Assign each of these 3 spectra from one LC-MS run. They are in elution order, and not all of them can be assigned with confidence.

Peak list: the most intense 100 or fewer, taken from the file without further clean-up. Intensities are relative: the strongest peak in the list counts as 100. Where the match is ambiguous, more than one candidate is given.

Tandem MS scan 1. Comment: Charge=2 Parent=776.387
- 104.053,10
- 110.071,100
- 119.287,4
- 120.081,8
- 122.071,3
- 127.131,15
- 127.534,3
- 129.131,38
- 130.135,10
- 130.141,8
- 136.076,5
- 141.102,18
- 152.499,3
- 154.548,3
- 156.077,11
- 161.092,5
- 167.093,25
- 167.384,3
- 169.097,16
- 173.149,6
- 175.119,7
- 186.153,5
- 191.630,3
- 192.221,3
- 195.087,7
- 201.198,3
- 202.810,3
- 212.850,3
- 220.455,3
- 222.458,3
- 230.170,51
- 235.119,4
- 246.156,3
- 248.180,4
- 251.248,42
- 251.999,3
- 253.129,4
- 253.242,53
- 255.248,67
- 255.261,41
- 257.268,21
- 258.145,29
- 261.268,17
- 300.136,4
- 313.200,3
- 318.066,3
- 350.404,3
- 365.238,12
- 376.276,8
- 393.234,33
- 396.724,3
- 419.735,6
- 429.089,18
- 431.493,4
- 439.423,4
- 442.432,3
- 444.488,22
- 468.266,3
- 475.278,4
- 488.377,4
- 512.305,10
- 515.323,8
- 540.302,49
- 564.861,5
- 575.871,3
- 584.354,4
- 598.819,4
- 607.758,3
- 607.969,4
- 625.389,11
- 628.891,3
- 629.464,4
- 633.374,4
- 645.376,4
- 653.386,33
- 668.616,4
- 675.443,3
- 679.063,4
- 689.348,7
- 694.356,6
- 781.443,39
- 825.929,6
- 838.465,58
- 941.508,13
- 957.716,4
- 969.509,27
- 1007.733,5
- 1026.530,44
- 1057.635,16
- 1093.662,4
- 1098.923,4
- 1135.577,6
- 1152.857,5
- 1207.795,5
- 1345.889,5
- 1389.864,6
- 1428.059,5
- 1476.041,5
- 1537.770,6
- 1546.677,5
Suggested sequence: (tmt)-YFIQGMGHMPAA
Certainty: confident, 99%
Share of listed intensity explained: 49% | Bonds covered: 9 of 11 | Residues whose order the peaks leave open: H8-M9
Fragment ions: 161.092 is y2; 258.145 is y3; 393.234 is b1; 540.302 is b2; 653.386 is b3; 781.443 is b4; 838.465 is b5; 969.509 is b6; 1026.530 is b7; 365.238 is a1; 512.305 is a2; 625.389 is a3; 941.508 is a6; 300.136 is int. MPA; 104.053 is imm. M; 110.071 is imm. H; 120.081 is imm. F; 136.076 is imm. Y; 230.170 is whole tag; 127.131 is tag reporter; 129.131 is tag reporter; 130.135 is tag reporter; 130.141 is tag reporter

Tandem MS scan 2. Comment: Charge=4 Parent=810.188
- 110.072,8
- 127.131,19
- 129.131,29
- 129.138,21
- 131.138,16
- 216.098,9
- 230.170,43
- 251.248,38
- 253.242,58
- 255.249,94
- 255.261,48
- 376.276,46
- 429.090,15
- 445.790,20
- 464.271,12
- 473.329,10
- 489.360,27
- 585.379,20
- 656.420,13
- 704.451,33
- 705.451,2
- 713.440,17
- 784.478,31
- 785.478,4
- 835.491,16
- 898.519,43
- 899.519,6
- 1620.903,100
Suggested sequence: (tmt)-ILEAGANPVIGHM(ox)HPETFEIMSQIK(tmt) at M+1
Certainty: tentative, 45%
Not ruled out: (tmt)-ILEAGANP(ox)VIGHMHPETFEIMSQIK(tmt) at M+1 - doubtful, 20%; (tmt)-ILEAGANPVIGHMHP(ox)ETFEIMSQIK(tmt) at M+1 - doubtful, 20%; other - doubtful, 15%
Localization is not certain.
Fragment ions (best match): 376.276 is y1; 489.360 is y2; 704.451 is y4; 835.491 is y5; 585.379 is b3; 656.420 is b4; 713.440 is b5; 784.478 is b6; 898.519 is b7; 110.072 is imm. H; 230.170 is whole tag; 127.131 is tag reporter; 129.131 is tag reporter; 129.138 is tag reporter; 131.138 is tag reporter; 705.451 is y4 iso1; 785.478 is b6 iso1; 899.519 is b7 iso1

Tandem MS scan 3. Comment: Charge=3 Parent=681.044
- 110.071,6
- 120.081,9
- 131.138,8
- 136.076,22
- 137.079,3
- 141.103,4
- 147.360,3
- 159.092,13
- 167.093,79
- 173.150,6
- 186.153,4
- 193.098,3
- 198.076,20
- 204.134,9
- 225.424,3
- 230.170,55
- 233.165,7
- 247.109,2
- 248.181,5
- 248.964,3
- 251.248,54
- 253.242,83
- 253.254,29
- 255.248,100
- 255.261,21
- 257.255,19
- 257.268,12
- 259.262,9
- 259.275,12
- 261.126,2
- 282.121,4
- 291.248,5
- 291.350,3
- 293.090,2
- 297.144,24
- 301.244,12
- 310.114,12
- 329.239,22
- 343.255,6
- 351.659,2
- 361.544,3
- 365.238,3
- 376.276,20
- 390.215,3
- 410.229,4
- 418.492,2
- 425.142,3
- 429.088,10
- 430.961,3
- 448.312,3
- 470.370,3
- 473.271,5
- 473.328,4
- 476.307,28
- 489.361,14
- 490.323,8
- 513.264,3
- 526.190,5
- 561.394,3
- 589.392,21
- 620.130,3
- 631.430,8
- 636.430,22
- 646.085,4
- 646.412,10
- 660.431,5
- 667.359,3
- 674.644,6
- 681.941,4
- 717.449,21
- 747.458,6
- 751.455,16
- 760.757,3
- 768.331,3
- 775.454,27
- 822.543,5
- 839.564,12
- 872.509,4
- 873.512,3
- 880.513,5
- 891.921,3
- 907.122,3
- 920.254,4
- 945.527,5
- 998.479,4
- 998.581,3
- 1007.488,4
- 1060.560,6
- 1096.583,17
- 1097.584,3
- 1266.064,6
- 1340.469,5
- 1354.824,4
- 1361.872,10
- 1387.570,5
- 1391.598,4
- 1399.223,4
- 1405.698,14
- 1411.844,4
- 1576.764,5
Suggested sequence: (tmt)-VFLAGYTDH(cam)DFLK(tmt)
Certainty: leaning, 75%
Not ruled out: other - doubtful, 25%
Fragment ions: 376.276 is y1; 489.361 is y2; 636.430 is y3; 751.455 is y4; 945.527 is y5; 473.271 is y5++; 1060.560 is y6; 329.239 is b1; 476.307 is b2; 589.392 is b3; 660.431 is b4; 717.449 is b5; 880.513 is b6; 1096.583 is b8; 1405.698 is b10; 301.244 is a1; 448.312 is a2; 561.394 is a3; 425.142 is int. DH(cam)D; 526.190 is int. TDH(cam)D; 110.071 is imm. H; 120.081 is imm. F; 136.076 is imm. Y; 230.170 is whole tag; 131.138 is tag reporter; 137.079 is imm. Y iso1; 1097.584 is b8 iso1

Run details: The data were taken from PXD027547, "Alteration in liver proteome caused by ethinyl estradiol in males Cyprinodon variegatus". Sample organism: Cyprinodon variegatus. Liver proteins extracted in urea/thiourea/CHAPS by sonication, acetone precipitated, trypsin digested, TMT10-plex labelled, pooled, high-pH reversed-phase fractionated into 8 fractions; nanoLC (EASY-nLC) ESI-MS/MS on LTQ Orbitrap Elite. Experimental condition: run type: fraction series; material: liver; sex: male; TMT mix: 5 ethinyl estradiol 100 ng/L pools and 5 solvent control (DMSO) pools; time: 7 days exposure. Proteins were digested with trypsin. Instrument for these spectra: LTQ Orbitrap Elite.